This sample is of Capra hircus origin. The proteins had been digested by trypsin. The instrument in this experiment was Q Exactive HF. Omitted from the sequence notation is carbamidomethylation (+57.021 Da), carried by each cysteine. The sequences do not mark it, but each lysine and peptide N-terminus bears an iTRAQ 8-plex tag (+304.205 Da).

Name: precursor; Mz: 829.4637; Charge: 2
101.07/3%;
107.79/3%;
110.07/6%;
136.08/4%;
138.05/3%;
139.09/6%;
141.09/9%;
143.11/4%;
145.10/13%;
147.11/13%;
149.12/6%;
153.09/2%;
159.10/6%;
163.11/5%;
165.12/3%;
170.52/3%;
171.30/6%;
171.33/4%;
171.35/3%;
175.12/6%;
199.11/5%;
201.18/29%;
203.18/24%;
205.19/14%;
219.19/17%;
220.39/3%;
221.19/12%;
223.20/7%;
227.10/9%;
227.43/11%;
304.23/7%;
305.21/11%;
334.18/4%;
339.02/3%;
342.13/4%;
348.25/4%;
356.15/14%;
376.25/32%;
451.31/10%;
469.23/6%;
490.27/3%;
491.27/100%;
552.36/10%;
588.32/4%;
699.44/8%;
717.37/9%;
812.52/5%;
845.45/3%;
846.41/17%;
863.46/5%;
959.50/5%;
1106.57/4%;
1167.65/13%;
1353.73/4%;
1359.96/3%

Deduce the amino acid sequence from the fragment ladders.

The uncharged mass of the precursor at m/z 829.4637 (2+) is 1656.913 Da.

y ions, from the C-terminus, starting at water plus a proton (19.018):
y1 451.31: +432.29 = K(+304.21)
y2 552.36: +101.05 = T
y3 699.44: +147.08 = F
y4 812.52: +113.08 = L/I
y 1167.65: +355.13 = an open gap
Spacing between the final y ion and MH+: 490.27 = a gap that could be W, or A + D, or E + G, after taking off the terminal +304.21

Start at 1.007 (a proton) and follow the b series from the N-terminus:
b1 376.25: +375.24 = A with the terminal +304.21
b2 491.27: +115.02 = D
b3 588.32: +97.05 = P
b4 717.37: +129.05 = E
b5 846.41: +129.04 = E
b6 959.50: +113.09 = L/I
b7 1106.57: +147.07 = F
Spacing between the final b ion and MH+ minus water: 533.34 = a gap that could be K(+304.21) + T

The matched peptide reads ADPEELFTK and has a calculated mass of 1656.918 Da. The ladders do not distinguish L from I.

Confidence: confident, 99%
Annotation: 491.27 [b2], 376.25 [b1], 846.41 [b5], 1167.65 [y7], 305.21 [cleaved tag], 451.31 [y1], 552.36 [y2], 227.10 [int PE], 717.37 [b4], 699.44 [y3], 469.23 [int PEEL], 199.11 [int PE-CO], 959.50 [b6], 812.52 [y4], 1106.57 [b7], 348.25 [a1], 588.32 [b3]